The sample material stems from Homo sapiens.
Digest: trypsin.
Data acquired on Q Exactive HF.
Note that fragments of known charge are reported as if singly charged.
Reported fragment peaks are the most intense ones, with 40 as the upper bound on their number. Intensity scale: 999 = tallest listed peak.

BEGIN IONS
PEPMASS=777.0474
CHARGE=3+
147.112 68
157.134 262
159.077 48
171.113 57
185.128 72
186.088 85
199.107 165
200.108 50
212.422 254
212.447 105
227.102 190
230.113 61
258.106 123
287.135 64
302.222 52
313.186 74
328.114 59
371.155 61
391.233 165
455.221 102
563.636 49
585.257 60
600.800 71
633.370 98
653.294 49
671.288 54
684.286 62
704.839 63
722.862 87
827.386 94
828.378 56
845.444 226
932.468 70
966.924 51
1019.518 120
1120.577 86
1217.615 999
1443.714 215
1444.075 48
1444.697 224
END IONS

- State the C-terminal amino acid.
  Lysine, symbol K.

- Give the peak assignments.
  147.112: y1
157.134: a2
159.077: int(SA)
171.113: int(PT-CO)
185.128: b2
186.088: int(GQ)
199.107: int(PT)
200.108: int(PT)+i
227.102: int(PE)
230.113: int(ATG)
258.106: int(QE)
287.135: int(TGQ)
313.186: b3
391.233: y3
455.221: int(PDNK)
600.800: y11-NH3^2
633.370: y5
845.444: y7
1019.518: y9
1217.615: y11
1443.714: y13

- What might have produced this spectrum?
    ALQESATGQPEPTSSPDNKPFK 0.99